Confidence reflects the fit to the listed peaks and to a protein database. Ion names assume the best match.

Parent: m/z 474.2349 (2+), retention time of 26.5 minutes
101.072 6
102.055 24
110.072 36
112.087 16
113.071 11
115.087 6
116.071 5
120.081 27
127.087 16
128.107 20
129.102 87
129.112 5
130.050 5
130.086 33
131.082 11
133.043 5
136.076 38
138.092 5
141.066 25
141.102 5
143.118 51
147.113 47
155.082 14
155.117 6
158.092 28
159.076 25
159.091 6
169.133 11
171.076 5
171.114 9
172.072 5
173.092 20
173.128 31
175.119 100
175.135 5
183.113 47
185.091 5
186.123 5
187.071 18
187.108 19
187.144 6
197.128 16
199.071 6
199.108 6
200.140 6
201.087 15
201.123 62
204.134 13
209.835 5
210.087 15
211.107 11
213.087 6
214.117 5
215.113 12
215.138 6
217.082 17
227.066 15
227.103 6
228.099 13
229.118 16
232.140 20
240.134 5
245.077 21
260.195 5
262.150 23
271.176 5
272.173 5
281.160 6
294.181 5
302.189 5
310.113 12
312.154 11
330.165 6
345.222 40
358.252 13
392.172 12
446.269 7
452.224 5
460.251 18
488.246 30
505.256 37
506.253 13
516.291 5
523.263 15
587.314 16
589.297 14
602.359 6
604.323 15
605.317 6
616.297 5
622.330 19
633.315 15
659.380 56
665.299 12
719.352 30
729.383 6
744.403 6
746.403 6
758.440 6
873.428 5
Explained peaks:
m/z 102.055: a1
m/z 112.087: imm(R-NH3)
m/z 129.112: imm(R)
m/z 133.043: imm(C(cam))
m/z 158.092: y1-NH3
m/z 175.119: y1
m/z 201.123: a2
m/z 211.107: b2-H2O
m/z 215.113: y2-NH3
m/z 229.118: b2
m/z 232.140: y2
m/z 392.172: y3
m/z 505.256: y4
m/z 604.323: y5
m/z 719.352: y6
Shortlist:
* EVDVLC(+57.02)GR	99%
Calculated monoisotopic mass: 946.4542 Da
Precursor error: +1.1 ppm
Matched intensity: 24%
Cleavages seen: 6 of 7
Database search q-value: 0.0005
Protein: DUF6824 domain-containing protein (PHATRDRAFT_49265, B7GA14)
Residues: 21-28
Protein's organism: Phaeodactylum tricornutum
Order taken from the database: E1-V2

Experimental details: This sample is of Phaeodactylum tricornutum origin. Proteins were digested with trypsin. The spectra come from Q Exactive HF, and fragmentation was by HCD.